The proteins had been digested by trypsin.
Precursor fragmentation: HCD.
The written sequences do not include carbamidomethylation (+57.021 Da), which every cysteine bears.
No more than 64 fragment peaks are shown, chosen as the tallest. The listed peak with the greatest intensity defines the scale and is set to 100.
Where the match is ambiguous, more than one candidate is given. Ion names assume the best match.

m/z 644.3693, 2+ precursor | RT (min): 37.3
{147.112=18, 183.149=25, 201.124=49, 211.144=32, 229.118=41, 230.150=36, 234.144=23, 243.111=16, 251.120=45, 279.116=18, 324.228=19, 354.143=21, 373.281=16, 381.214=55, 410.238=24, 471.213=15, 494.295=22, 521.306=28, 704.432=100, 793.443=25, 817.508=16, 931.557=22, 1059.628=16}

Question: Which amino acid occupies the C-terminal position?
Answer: K (lysine).

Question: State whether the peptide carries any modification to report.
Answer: None.

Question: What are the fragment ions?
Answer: y6 704.432, y3 381.214, a2 201.124, b2 229.118, int LP 211.144, y9-H2O++ 521.306, int LP-CO 183.149, y2 234.144, y8 931.557, y4 494.295, int LPL 324.228, y1 147.112, y9 1059.628, y7 817.508, b4 471.213

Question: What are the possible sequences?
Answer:
1. VEQNLPLIFSK	almost certain

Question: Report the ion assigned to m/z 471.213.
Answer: Peak at m/z 471.213, assigned b4: the first 4 residues (VEQN), charge 1+.

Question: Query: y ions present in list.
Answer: y1, y2, y3, y4, y6, y7, y8 and y9.

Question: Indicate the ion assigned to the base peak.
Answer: The ion observed at m/z 704.432 is y6. It represents the last 6 residues (PLIFSK), charge 1+.